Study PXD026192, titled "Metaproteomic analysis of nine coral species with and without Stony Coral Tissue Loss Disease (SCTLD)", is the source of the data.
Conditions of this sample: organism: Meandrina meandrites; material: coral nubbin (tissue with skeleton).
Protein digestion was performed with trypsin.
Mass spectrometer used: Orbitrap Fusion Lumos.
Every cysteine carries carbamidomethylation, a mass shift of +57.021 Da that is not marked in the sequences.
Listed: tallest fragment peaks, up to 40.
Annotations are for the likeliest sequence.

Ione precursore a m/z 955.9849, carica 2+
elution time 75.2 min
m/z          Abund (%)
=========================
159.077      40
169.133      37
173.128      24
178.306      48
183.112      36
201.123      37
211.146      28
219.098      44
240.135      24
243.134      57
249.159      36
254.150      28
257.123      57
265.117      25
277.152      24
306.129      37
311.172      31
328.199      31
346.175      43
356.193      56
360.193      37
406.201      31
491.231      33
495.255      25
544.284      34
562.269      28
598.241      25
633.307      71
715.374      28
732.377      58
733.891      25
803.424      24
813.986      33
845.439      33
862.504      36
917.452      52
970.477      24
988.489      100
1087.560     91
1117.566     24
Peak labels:
- y2+, 219.098
- y3+, 306.129
- b5+, 356.193
- b8+, 715.374
- b10+, 917.452
- b11+, 988.489
- b12+, 1087.560
- b11-H2O+, 970.477
- a5+, 328.199
- int. GAGA, 257.123
- int. PVY, 360.193
- int. PVYM, 491.231
- int. PVYMA, 562.269
- int. PVYMAA, 633.307
Suggested sequence: VGAGAPVYMAAVLEYLSAE 0.90
PTMs: none | Mass error: +3.0 ppm | Explained intensity: 44% | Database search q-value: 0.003 | Neutral mass: 1909.955 Da | Cleavage: one end was not made by the enzyme